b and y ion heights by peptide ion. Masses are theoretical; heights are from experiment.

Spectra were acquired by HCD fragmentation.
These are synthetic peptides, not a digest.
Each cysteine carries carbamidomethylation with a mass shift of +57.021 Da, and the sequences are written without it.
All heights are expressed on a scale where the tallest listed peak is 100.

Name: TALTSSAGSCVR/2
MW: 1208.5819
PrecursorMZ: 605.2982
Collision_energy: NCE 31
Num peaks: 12
173.092 83 b_2
175.119 16 y_1
286.176 26 b_3
387.224 4 b_4
434.218 4 y_3
521.250 7 y_4
578.271 54 y_5
649.309 45 y_6
736.341 89 y_7
823.373 95 y_8
924.420 100 y_9
1037.504 25 y_10

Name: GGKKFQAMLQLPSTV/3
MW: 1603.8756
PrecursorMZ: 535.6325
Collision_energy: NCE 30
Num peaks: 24
115.050 1 b_2
118.086 54 y_1
219.134 60 y_2
243.145 4 b_3
306.166 5 y_3
359.206 4 b_7++
371.240 4 b_4
403.219 35 y_4
424.726 15 b_8++
481.268 29 b_9++
516.303 5 y_5
518.309 9 b_5
545.297 94 b_10++
601.839 100 b_11++
646.367 13 b_6
650.366 10 b_12++
693.882 7 b_13++
717.404 12 b_7
744.406 4 b_14++
745.924 6 y_13++
848.445 14 b_8
961.529 16 b_9
1089.587 15 b_10
1202.671 17 b_11

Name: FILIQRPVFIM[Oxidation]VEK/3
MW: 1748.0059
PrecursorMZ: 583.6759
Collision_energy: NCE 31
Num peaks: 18
147.113 9 y_1
261.160 25 b_2
276.155 5 y_2
374.244 5 b_3
375.224 4 y_3
484.308 3 b_8++
522.259 3 y_4
567.821 1 y_9++
631.850 16 y_10++
635.343 2 y_5
688.392 28 y_11++
737.436 2 b_12++
744.934 100 y_12++
771.488 1 b_6
782.412 2 y_6
801.476 8 y_13++
967.609 4 b_8
978.533 3 y_8

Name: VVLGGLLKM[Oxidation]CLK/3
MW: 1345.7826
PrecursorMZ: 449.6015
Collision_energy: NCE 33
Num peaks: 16
147.113 25 y_1
199.144 38 b_2
260.197 6 y_2
348.183 3 y_5++
404.725 7 y_6++
420.228 8 y_3
461.267 6 y_7++
489.777 19 y_8++
518.288 74 y_9++
567.263 16 y_4
574.830 100 y_10++
624.364 18 y_11++
695.358 25 y_5
808.442 22 y_6
978.547 4 y_8
1035.569 18 y_9

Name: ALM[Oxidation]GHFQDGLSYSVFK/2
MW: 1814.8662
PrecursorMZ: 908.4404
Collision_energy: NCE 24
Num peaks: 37
147.113 19 y_1
185.128 6 b_2
294.181 89 y_2
332.164 14 b_3
389.185 8 b_4
393.250 17 y_3
480.282 37 y_4
526.244 50 b_5
543.755 6 b_10++
587.271 10 b_11++
643.345 18 y_5
668.803 4 b_12++
673.313 40 b_6
712.319 15 b_13++
714.351 35 y_12++
730.377 38 y_6
742.862 38 y_13++
761.853 2 b_14++
801.371 24 b_7
816.380 100 y_14++
835.388 8 b_15++
843.461 3 y_7
872.922 13 y_15++
900.483 74 y_8
916.398 66 b_8
973.420 6 b_9
1015.509 34 y_9
1086.504 34 b_10
1143.568 38 y_10
1173.536 14 b_11
1290.636 69 y_11
1336.599 13 b_12
1423.631 14 b_13
1427.695 14 y_12
1484.717 32 y_13
1522.699 29 b_14
1669.768 14 b_15

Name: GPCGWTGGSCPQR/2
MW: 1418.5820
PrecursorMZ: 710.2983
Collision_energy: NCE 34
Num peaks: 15
155.081 24 b_2
175.119 28 y_1
315.112 29 b_3
372.134 11 b_4
400.230 17 y_3
558.213 3 b_5
560.261 9 y_4
647.293 7 y_5
681.788 2 y_12++
704.314 15 y_6
761.336 68 y_7
862.384 100 y_8
1048.463 28 y_9
1105.484 55 y_10
1265.515 38 y_11

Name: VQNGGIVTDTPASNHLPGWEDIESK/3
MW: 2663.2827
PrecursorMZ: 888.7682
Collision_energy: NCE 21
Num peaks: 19
228.134 42 b_2
234.145 5 y_2
342.177 12 b_3
363.187 4 y_3
569.304 14 b_6
668.373 7 b_7
802.905 8 b_16++
840.405 13 y_15++
879.942 7 b_18++
890.929 13 y_16++
948.442 8 y_17++
998.966 40 y_18++
1037.503 5 b_20++
1048.500 86 y_19++
1060.495 18 y_9
1105.042 10 y_20++
1133.553 12 y_21++
1162.064 28 y_22++
1219.085 100 y_23++

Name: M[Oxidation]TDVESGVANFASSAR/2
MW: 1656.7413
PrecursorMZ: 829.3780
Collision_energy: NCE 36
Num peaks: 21
175.119 22 y_1
246.156 6 y_2
249.090 83 b_2
333.188 8 y_3
364.117 57 b_3
420.220 16 y_4
463.186 13 b_4
491.257 21 y_5
592.228 3 b_5
638.326 17 y_6
679.260 1 b_6
736.282 1 b_7
752.369 25 y_7
823.406 63 y_8
922.474 16 y_9
979.496 53 y_10
1066.528 100 y_11
1195.570 83 y_12
1294.639 26 y_13
1409.666 20 y_14
1510.713 3 y_15

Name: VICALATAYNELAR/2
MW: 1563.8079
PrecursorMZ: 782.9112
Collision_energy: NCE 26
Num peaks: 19
175.119 4 y_1
213.160 11 b_2
246.156 6 y_2
373.190 20 b_3
444.228 43 b_4
557.312 20 b_5
602.326 14 y_5
628.349 16 b_6
676.835 23 y_12++
729.396 5 b_7
733.377 2 y_13++
765.389 33 y_6
800.433 3 b_8
836.426 39 y_7
937.474 79 y_8
1008.511 100 y_9
1121.595 44 y_10
1192.632 30 y_11
1352.663 24 y_12

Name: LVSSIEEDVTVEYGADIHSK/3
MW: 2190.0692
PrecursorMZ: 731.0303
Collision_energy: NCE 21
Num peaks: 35
147.113 1 y_1
213.160 27 b_2
234.145 1 y_2
300.192 4 b_3
364.190 1 y_7++
371.204 2 y_3
387.224 1 b_4
445.722 1 y_8++
484.288 1 y_4
500.308 2 b_5
510.243 1 y_9++
559.777 1 y_10++
599.315 1 y_5
610.301 1 y_11++
629.350 1 b_6
659.836 1 y_12++
670.352 2 y_6
717.349 1 y_13++
727.373 5 y_7
758.393 1 b_7
781.870 3 y_14++
846.392 17 y_15++
873.420 1 b_8
890.437 4 y_8
902.934 6 y_16++
946.450 10 y_17++
972.488 2 b_9
989.966 100 y_18++
1019.479 5 y_9
1039.500 4 y_19++
1073.536 1 b_10
1118.548 1 y_10
1219.595 3 y_11
1301.647 1 b_12
1318.664 1 y_12

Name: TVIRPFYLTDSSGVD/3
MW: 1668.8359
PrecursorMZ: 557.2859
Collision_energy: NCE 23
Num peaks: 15
134.045 100 y_1
201.123 16 b_2
233.113 7 y_2
314.207 3 b_3
470.309 21 b_4
603.830 3 b_10++
647.346 4 b_11++
714.430 13 b_6
719.372 31 b_13++
735.367 5 y_13++
768.906 24 b_14++
877.493 13 b_7
990.577 4 b_8
1206.652 3 b_10
1437.737 4 b_13